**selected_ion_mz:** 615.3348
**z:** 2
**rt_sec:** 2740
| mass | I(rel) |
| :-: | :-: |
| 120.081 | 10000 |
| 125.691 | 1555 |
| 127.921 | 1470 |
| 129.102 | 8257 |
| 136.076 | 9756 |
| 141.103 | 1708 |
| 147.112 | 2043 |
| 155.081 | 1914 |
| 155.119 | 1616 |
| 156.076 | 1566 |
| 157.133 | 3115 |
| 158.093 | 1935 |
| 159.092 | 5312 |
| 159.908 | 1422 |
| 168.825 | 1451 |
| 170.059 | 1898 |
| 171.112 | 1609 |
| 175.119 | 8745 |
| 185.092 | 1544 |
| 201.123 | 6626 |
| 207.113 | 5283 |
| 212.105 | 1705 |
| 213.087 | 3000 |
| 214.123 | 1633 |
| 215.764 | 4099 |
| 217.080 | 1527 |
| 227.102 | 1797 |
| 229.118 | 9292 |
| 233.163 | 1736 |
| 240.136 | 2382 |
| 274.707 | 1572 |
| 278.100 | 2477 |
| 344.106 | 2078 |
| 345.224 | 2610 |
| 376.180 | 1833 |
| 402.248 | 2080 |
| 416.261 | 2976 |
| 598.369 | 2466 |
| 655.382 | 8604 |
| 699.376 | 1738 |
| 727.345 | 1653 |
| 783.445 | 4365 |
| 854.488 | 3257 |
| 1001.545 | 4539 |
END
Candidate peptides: {"VEFAQGPGVGLR": "99%"}
PTMs: none | Theoretical neutral mass: 1228.6564 Da | Precursor error: -1.1 ppm | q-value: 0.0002 | Order not fixed by the main ion series: V1-E2, P7-V9, G10-L11
Labelled peaks:
120.081 → imm F
155.081 → int GP
158.093 → y1-17
171.112 → int GL
175.119 → y1
201.123 → a2
229.118 → b2
345.224 → y3
376.180 → b3
598.369 → y6
655.382 → y7
783.445 → y8
854.488 → y9
1001.545 → y10

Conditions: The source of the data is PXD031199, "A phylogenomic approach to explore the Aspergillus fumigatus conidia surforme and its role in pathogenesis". Recorded for this sample: material: conidial surface peptides (trypsin shaving); medium: potato dextrose agar. Proteolytic enzyme: trypsin. The peptides were measured on Q Exactive HF.